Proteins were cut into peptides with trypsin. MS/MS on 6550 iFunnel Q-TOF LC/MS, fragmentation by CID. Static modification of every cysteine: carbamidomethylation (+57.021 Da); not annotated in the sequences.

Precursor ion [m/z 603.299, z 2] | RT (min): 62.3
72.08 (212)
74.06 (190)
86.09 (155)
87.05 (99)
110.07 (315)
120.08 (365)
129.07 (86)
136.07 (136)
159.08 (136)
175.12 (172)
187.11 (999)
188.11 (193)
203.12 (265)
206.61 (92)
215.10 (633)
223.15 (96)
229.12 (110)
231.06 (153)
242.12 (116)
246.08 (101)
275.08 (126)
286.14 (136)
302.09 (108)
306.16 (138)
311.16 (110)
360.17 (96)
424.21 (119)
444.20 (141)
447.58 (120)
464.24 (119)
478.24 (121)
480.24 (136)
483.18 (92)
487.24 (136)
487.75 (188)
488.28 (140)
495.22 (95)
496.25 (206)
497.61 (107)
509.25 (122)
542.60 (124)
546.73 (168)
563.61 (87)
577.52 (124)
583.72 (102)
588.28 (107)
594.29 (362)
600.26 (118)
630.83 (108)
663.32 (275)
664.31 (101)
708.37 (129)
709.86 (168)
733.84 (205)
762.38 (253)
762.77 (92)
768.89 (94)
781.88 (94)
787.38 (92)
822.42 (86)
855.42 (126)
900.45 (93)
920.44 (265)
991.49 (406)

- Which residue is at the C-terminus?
  Arginine, R.

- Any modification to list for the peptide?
  No reportable modification.

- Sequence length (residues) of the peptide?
  11 residues.

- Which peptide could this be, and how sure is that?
  DVAGTVEEVMR
Estimated probability: 99%

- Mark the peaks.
  * 72.08 = imm V
* 74.06 = imm T
* 175.12 = y1
* 187.11 = a2
* 215.10 = b2
* 286.14 = b3
* 306.16 = y2
* 487.24 = y9-H2O^2+
* 496.25 = y9^2+
* 594.29 = p-H2O^2+
* 663.32 = y5
* 762.38 = y6
* 920.44 = y8
* 991.49 = y9

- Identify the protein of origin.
  4-hydroxy-3-methylbut-2-en-1-yl diphosphate synthase (ferredoxin), chloroplastic (HDS, A0A1D8KVW1), residues 115 to 125; it is shared, with other genes numbering 1.

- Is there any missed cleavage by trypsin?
  Missed sites: 0.

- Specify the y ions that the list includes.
  y1, y2, y5, y6, y8 and y9.

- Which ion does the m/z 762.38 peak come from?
  You are looking at y6 at m/z 762.38, which corresponds to the last 6 residues (VEEVMR), charge 1+.